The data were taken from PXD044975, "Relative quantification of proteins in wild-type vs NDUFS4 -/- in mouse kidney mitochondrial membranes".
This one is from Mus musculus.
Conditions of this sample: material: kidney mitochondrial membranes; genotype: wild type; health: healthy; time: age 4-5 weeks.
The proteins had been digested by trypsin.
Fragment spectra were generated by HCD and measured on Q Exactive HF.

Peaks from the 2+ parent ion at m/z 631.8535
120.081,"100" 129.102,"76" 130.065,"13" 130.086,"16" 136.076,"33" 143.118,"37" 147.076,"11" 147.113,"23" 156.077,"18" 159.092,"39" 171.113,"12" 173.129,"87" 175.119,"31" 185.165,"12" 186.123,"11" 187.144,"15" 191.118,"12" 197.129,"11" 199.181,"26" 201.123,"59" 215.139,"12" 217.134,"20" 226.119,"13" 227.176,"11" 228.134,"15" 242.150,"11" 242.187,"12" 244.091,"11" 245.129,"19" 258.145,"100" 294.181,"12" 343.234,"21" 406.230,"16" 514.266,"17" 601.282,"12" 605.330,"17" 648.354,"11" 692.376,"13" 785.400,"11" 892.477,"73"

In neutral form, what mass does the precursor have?
Result 1261.692 Da; calc: (m/z − 1.00728) × 2.

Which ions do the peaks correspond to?
147.113	y1
406.230	y4
648.354	y6
892.477	y8
201.123	b2
258.145	b3
129.102	y1-H2O
130.086	y1-NH3
173.129	a2
143.118	int(LG-CO)
171.113	int(LG)
217.134	int(PF-CO)
245.129	int(PF)
120.081	immonium F

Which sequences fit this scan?
- SLGIPFLETSAK (confident, 99%)